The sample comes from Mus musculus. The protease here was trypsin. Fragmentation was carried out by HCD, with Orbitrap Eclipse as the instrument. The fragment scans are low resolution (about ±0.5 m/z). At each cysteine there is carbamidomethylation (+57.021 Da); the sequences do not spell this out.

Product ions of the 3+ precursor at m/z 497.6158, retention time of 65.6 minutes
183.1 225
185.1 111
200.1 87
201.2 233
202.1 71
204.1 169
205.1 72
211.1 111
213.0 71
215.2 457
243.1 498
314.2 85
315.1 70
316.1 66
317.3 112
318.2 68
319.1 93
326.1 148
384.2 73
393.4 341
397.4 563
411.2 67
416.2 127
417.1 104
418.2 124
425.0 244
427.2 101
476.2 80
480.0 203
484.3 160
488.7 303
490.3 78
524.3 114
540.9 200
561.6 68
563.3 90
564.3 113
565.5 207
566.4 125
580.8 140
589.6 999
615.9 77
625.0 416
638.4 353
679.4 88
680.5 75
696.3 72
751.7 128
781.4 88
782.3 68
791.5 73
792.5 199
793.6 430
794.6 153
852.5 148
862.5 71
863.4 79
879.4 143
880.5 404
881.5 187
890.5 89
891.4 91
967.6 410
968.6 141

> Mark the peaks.
y5 (638.4) | y7 (852.5) | y8 (967.6) | y9²⁺ (540.9) | y10²⁺ (589.6) | y10³⁺ (393.4) | y11²⁺ (625.0) | b2 (243.1) | b3 (314.2) | b4 (411.2) | y11-H2O²⁺ (615.9) | a2 (215.2) | b8²⁺ or y7²⁺ (427.2) | y8²⁺ or b9²⁺ (484.3) | y4 or b5 (524.3) | y8 13C (968.6)

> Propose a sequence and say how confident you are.
#1 LEAPLDTINVHLR (99%)

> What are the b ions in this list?
b2, b3 and b4.